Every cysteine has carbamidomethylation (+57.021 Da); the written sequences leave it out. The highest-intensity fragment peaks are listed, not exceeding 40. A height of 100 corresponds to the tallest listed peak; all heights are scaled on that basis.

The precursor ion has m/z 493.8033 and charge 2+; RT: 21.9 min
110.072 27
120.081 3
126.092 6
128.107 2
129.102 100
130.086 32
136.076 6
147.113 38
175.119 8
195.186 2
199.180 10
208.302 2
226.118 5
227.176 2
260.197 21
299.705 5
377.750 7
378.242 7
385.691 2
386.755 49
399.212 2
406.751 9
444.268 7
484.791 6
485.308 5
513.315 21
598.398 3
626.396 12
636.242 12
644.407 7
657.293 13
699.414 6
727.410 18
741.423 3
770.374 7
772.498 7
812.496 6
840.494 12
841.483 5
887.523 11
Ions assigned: 147.113 (y1 +K), 260.197 (y2 +L), 644.407 (y5 +RVE), 772.498 (y6 +K), 386.755 (y6++), 887.523 (y7 +D), 444.268 (y7++), 727.410 (b6), 840.494 (b7 +L), 129.102 (y1-H2O), 130.086 (y1-NH3), 626.396 (y5-H2O), 377.750 (y6-H2O++), 378.242 (y6-NH3++), 699.414 (a6), 812.496 (a7), 484.791 (p-H2O++), 513.315 (internal-KRVE)
Matches:
  VDKRVELK - very high
Monoisotopic mass: 985.5920 Da
Error: +0.0 ppm
Matched intensity: 73%
Backbone bonds with an ion: 5 of 7
Order taken from the database: R4-E6

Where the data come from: The sample was sourced from Homo sapiens. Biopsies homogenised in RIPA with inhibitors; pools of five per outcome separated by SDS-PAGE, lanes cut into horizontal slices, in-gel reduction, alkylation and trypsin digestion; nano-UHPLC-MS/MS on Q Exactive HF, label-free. Sample details: run type: fraction series; material: kidney cortex biopsy, pooled; fraction: gel slice 12. The digest was prepared with trypsin. Measurements were performed with Q Exactive HF as the instrument.